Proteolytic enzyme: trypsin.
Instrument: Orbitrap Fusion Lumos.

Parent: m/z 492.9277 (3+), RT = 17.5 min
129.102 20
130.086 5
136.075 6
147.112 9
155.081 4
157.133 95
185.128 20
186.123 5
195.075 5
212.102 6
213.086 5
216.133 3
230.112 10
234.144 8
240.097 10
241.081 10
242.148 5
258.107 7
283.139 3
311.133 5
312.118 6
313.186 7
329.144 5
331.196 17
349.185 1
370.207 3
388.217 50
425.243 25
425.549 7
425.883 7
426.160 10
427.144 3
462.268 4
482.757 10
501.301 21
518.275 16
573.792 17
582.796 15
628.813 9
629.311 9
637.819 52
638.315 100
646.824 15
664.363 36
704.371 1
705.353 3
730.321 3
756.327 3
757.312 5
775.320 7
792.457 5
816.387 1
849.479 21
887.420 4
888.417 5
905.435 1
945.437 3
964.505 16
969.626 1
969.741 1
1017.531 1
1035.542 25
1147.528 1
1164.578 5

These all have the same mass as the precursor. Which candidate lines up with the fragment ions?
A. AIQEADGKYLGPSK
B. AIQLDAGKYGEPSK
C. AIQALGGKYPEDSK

A (AIQEADGKYLGPSK).

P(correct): 99%
Peak annotations: 129.102: y1-H2O, 130.086: y1-NH3, 136.075: immonium Y, 147.112: y1, 155.081: int GP, 157.133: a2, 185.128: b2, 186.123: int GK, 216.133: y2-H2O, 230.112: int QE-CO, 234.144: y2, 240.097: int QE-H2O, 242.148: y5-H2O^2, 258.107: int QE, 311.133: int QEA-H2O, 313.186: b3, 329.144: int QEA, 331.196: y3, 349.185: int GKY, 370.207: y4-H2O, 388.217: y4, 425.243: y8^2, 462.268: int GKYL, 482.757: y9^2, 501.301: y5, 518.275: y10^2, 573.792: b11^2, 582.796: y11^2, 637.819: y12-H2O^2, 638.315: y12-NH3^2, 646.824: y12^2, 664.363: y6, 792.457: y7, 849.479: y8, 964.505: y9, 1017.531: y10-H2O, 1035.542: y10, 1164.578: y11